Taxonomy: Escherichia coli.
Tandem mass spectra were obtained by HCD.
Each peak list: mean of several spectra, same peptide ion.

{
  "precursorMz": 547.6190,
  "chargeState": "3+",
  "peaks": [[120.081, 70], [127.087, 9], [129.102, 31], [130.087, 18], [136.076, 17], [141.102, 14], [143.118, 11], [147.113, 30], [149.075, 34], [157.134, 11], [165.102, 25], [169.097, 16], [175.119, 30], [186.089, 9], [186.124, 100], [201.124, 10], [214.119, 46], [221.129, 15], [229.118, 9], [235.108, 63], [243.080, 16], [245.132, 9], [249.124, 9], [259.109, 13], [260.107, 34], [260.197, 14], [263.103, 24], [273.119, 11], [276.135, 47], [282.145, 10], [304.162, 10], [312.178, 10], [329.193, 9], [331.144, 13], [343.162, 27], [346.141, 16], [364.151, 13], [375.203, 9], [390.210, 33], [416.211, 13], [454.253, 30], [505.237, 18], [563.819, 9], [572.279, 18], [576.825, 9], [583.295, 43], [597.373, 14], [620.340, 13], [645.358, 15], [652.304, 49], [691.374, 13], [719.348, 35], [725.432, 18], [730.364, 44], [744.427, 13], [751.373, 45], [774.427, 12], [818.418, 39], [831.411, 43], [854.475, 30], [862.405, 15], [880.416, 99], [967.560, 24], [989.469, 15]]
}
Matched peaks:
mz,ion
147.113,y1
260.197,y2
597.373,y5
725.432,y6
854.475,y7
967.560,y8
576.825,y10 2+
620.340,y11 2+
691.374,y13 2+
260.107,b2
331.144,b3
129.102,y1-H2O
130.087,y1-NH3
243.080,b2-NH3
What it could be:
1. MQAASGQLQ(+0.98)QSHLLK: probable, 95%
Chemical formula: C69H117N21O23S; Monoisotopic mass: 1639.8352 Da; Source protein: Large ribosomal subunit protein uL29 (rpmC, P0A7M6); Organism: Escherichia coli; Stretches of unproven order: M1-Q2, G6-Q7, S11-L13